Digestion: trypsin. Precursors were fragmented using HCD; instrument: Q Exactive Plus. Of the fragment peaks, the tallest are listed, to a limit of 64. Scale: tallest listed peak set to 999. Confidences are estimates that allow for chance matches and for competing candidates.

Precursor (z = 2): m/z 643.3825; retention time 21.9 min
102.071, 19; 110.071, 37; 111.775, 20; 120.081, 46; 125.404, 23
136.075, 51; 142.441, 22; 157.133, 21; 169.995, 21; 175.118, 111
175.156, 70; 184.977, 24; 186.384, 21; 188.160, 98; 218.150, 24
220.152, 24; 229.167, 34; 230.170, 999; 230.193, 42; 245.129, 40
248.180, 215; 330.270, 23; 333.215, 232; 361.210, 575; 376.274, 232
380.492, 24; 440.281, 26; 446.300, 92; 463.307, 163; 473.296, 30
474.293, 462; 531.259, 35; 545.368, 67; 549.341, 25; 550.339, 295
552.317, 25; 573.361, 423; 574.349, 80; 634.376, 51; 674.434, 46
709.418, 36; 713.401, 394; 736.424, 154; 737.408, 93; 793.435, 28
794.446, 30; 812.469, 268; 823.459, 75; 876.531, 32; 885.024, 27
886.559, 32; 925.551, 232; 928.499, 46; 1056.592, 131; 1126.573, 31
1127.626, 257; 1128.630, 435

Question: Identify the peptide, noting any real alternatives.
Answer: [+229.1629]-MLVYSSK[+229.1629] 99%

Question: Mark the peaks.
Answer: 230.170 -> whole tag | 361.210 -> b1 | 474.293 -> b2 | 573.361 -> b3 | 713.401 -> y4 | 550.339 -> y3 | 812.469 -> y5 | 333.215 -> a1 | 925.551 -> y6 | 376.274 -> y1 | 463.307 -> y2 | 736.424 -> b4 | 446.300 -> a2 | 823.459 -> b5 | 545.368 -> a3 | 634.376 -> p-H2O^2 | 136.075 -> immonium Y